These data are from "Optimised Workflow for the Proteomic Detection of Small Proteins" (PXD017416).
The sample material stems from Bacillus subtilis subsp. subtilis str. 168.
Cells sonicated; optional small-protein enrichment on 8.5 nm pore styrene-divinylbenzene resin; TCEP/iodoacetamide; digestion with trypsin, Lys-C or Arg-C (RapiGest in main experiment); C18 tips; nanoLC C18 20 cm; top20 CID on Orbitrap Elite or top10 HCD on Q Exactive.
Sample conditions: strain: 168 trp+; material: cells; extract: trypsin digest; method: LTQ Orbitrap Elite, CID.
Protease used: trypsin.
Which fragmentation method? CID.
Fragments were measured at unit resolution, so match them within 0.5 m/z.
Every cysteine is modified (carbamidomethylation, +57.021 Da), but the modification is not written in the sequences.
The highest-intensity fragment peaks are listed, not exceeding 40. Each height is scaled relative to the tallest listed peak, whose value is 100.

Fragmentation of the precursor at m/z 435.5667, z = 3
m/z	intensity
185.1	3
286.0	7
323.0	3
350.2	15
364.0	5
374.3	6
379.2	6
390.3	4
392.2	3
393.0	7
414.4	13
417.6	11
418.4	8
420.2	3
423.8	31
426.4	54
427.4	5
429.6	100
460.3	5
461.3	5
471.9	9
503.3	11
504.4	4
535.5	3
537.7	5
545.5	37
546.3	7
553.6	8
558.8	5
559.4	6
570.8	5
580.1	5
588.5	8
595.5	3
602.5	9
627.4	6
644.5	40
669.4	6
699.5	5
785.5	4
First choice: QSFDKPVEVQK (confident)
Modified residues: none
Elemental formula: C58H93N15O19
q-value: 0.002
Source protein: Dihydrolipoyllysine-residue succinyltransferase component of 2-oxoglutarate dehydrogenase complex (odhB, P16263)
Protein positions: 181-191
Taxon: Bacillus subtilis
Cleavage: one end was not made by the enzyme
Order not shown by the fragments: Q1-S2, V9-K11
Labelled peaks:
ion	m/z
y6 2+	350.2
y3	374.3
y7 2+	414.4
parent-H2O 3+	429.6
b4-H2O	460.3
y8 2+	471.9
y4	503.3
y4 13C	504.4
y9 2+	545.5
y5	602.5
y6	699.5